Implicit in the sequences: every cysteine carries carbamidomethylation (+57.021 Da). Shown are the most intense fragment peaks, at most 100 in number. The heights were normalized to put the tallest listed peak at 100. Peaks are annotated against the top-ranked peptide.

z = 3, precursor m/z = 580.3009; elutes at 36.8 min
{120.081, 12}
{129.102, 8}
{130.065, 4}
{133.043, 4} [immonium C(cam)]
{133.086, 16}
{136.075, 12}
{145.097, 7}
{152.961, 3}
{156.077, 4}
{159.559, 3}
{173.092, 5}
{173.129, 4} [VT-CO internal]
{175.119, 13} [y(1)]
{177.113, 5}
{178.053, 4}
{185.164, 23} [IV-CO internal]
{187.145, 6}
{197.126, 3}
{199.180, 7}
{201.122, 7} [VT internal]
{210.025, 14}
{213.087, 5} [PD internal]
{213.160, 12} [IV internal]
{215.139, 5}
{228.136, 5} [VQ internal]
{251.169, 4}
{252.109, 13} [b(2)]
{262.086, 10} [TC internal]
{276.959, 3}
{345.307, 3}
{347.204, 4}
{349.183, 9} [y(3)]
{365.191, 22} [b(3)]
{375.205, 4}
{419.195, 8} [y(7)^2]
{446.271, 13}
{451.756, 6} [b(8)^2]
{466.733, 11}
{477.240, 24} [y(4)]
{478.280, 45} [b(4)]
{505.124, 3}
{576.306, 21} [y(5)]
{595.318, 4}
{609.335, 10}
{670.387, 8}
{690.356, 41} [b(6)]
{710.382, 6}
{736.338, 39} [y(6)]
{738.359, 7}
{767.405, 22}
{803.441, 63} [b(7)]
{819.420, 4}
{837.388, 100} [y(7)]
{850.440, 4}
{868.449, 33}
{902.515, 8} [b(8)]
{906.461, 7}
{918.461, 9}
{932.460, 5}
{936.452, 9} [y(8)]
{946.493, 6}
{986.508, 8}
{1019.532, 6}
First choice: NHLLPDIVTCVQSSR - 0.99
Modified residues: only the fixed ones; Elemental formula: C73H123N23O24S; Theoretical neutral mass: 1737.8832 Da; Precursor mass error: -1.3 ppm

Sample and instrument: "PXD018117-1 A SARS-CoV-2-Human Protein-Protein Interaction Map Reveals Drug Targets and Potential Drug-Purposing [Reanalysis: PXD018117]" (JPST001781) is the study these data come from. Proteins were digested with trypsin. The peptides were measured on Q Exactive Plus.